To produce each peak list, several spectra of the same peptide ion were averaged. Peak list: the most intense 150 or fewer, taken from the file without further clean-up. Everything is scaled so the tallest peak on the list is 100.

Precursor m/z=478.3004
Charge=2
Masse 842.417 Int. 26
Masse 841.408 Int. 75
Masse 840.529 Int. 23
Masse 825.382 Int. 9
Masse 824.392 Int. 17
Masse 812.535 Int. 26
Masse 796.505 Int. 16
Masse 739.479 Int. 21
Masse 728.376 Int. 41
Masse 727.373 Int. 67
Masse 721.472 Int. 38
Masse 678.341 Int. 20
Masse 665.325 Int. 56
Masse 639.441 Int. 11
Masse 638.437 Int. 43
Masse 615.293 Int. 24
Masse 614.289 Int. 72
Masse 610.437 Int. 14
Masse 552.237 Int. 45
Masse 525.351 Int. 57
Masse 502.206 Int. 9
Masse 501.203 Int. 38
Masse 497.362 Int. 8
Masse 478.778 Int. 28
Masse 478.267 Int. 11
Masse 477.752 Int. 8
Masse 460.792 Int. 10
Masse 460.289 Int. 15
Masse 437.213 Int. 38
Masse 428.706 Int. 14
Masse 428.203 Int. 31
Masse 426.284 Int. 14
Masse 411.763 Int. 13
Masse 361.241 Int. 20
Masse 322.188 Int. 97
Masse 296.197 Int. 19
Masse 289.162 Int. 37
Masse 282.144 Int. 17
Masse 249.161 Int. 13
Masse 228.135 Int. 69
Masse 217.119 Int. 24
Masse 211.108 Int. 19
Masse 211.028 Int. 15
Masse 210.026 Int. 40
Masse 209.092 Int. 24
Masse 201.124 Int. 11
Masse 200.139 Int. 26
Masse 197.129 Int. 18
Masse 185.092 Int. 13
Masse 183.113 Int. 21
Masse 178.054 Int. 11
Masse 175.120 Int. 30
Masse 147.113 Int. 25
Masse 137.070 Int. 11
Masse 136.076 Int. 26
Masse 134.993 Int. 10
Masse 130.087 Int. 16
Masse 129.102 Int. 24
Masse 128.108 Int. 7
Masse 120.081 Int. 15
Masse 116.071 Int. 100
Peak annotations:
y1 116.071
b5 525.351
b6 638.437
b7-H2O 721.472
a8 812.535
y2 217.119
b8 840.529
b7 739.479
b7-H2O++ 361.241
a6 610.437
b4 426.284
b8-H2O++ 411.763
b6 M+1 639.441
a5 497.362
First choice: RVAVVITTP, probability 0.99
Modifications: none
Formula: C43H78N12O12
Organism: Escherichia coli
Stretches of unproven order: R1-V4

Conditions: Source organism: Escherichia coli. For these spectra the fragmentation method was HCD.